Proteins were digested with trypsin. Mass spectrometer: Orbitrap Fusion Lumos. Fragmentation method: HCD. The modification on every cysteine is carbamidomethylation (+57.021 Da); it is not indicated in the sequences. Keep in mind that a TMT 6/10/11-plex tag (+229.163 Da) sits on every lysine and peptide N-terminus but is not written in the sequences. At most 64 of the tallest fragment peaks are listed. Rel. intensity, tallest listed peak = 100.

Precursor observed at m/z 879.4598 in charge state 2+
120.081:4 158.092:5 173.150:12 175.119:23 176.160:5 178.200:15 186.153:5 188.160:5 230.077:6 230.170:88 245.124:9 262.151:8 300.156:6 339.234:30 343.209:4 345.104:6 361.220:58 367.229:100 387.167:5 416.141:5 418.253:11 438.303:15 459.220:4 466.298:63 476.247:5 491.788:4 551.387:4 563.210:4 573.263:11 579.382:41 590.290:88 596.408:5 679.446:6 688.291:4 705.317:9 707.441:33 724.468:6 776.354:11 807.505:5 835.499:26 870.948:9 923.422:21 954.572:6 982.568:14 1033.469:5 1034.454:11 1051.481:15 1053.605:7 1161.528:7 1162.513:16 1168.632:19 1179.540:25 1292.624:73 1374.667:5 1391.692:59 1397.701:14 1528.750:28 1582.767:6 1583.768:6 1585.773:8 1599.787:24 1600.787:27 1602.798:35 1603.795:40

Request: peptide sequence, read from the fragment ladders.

In neutral form, the 2+ precursor at m/z 879.4598 has a mass of 1756.905 Da.

y-ion series, C-terminus onward, starting at 19.018 (water plus a proton):
y1 175.119: +156.101 = R
y2 262.151: +87.032 = S
y3 361.220: +99.069 = V
y4 476.247: +115.027 = D
y5 590.290: +114.043 = N
y6 705.317: +115.027 = D
y7 776.354: +71.037 = A
y8 923.422: +147.068 = F
y9 1051.481: +128.059 = Q
y10 1179.540: +128.059 = Q
y11 1292.624: +113.084 = L/I
y12 1391.692: +99.068 = V
End of the y ladder to MH+: 366.22 = H with the terminal +229.16

Here is the b series, read from the N-terminus and starting from a proton (1.007):
b1 367.229: +366.222 = H with the terminal +229.16
b2 466.298: +99.069 = V
b3 579.382: +113.084 = L/I
b4 707.441: +128.059 = Q
b5 835.499: +128.058 = Q
b6 982.568: +147.069 = F
b7 1053.605: +71.037 = A
b8 1168.632: +115.027 = D
b10 1397.701: +229.069 = a gap that could be D + N
From the end of the b ladder to the whole peptide (MH+, less water): 342.20 = an unresolved gap

Answer: the peptide is HVLQQFADNDVSR, with calculated mass 1756.906 Da. Caveat: nothing in these steps tells L from I.

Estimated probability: 0.99
Identified fragments: 175.119 [y1], 262.151 [y2], 361.220 [y3], 476.247 [y4], 590.290 [y5], 705.317 [y6], 776.354 [y7], 923.422 [y8], 1051.481 [y9], 1179.540 [y10], 1292.624 [y11], 1391.692 [y12], 367.229 [b1], 466.298 [b2], 579.382 [b3], 707.441 [b4], 835.499 [b5], 982.568 [b6], 491.788 [b6++], 1053.605 [b7], 1168.632 [b8], 1397.701 [b10], 158.092 [y1-NH3], 245.124 [y2-NH3], 343.209 [y3-H2O], 459.220 [y4-NH3], 573.263 [y5-NH3], 688.291 [y6-NH3], 1033.469 [y9-H2O], 1034.454 [y9-NH3], 1161.528 [y10-H2O], 1162.513 [y10-NH3], 1374.667 [y12-NH3], 339.234 [a1], 438.303 [a2], 551.387 [a3], 679.446 [a4], 807.505 [a5], 954.572 [a6], 870.948 [p-NH3++], 230.077 [int DN], 345.104 [int DND], 416.141 [int ADND], 120.081 [immonium F], 230.170 [cleaved tag]